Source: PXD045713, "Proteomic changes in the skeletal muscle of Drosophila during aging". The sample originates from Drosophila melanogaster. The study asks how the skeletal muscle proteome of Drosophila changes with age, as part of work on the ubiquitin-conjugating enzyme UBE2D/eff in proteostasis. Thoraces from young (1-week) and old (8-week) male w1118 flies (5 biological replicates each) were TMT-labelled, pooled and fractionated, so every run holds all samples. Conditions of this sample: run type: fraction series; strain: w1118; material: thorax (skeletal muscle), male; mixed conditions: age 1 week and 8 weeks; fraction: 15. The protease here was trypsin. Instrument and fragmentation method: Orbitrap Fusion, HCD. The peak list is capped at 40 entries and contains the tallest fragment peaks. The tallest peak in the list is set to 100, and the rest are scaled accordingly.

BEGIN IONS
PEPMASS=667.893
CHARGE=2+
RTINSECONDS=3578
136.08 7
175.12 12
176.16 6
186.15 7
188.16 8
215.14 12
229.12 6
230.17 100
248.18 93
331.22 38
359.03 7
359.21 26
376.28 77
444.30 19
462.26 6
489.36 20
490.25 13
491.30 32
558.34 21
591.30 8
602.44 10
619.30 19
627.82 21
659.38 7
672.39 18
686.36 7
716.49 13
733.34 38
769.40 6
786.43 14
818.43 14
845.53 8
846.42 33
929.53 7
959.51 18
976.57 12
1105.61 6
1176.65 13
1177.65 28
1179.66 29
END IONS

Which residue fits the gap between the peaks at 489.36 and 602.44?
gap=113.08; residue=leucine or isoleucine (L/I); residue mass=113.08

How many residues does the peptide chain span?
7 residues.

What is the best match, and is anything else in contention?
[TMT6plex]-EMENLIK[TMT6plex]
Estimated probability: 99%
Other possibilities: none in contention

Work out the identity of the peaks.
tag ion 230.17, y1+ 376.28, b4+ 733.34, a1+ 331.22, b5+ 846.42, b1+ 359.21, y2+ 489.36, b3+ 619.30, b6+ 959.51, a5+ 818.43, b2+ 490.25, y4+ 716.49, y6+ 976.57, y3+ 602.44, y5+ 845.53, a3+ 591.30, precursor-NH3++ 659.38, a2+ 462.26

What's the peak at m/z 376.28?
The signal at m/z 376.28 corresponds to y1+, namely the last residue (K), charge 1+.

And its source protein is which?
Thioredoxin domain-containing protein 17 (CG3939, Q32V02), residues 12 to 18; number of other genes with the same peptide: 1.

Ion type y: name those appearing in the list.
y1, y2, y3, y4, y5 and y6.